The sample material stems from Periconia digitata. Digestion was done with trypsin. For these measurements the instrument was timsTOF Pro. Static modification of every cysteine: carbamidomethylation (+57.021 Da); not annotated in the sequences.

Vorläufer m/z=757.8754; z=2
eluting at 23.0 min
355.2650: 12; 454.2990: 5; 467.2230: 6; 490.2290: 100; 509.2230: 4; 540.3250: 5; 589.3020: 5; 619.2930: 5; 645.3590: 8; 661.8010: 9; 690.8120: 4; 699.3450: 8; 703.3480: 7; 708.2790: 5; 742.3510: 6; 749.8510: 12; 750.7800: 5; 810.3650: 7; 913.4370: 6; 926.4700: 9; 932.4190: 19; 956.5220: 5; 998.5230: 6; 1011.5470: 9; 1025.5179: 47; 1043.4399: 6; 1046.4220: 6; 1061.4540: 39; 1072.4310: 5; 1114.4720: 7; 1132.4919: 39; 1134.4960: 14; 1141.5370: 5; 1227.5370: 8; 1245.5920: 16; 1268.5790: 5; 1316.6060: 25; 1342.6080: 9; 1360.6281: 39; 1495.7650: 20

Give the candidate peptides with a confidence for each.
VVALAEDNNVPMDK [confident, 99%]

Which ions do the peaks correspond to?
| m/z | ion |
|---|---|
| 454.2990 | b5 |
| 490.2290 | y4 |
| 589.3020 | y5 |
| 699.3450 | y13-H2O^2 |
| 703.3480 | y6 |
| 926.4700 | b9 |
| 932.4190 | y8 |
| 1025.5179 | b10 |
| 1043.4399 | y9-H2O |
| 1061.4540 | y9 |
| 1114.4720 | y10-H2O |
| 1132.4919 | y10 |
| 1245.5920 | y11 |
| 1316.6060 | y12 |

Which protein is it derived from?
argininosuccinate lyase (PDIGIT_LOCUS1468, A0A9W4U2X5), residues 399 to 412.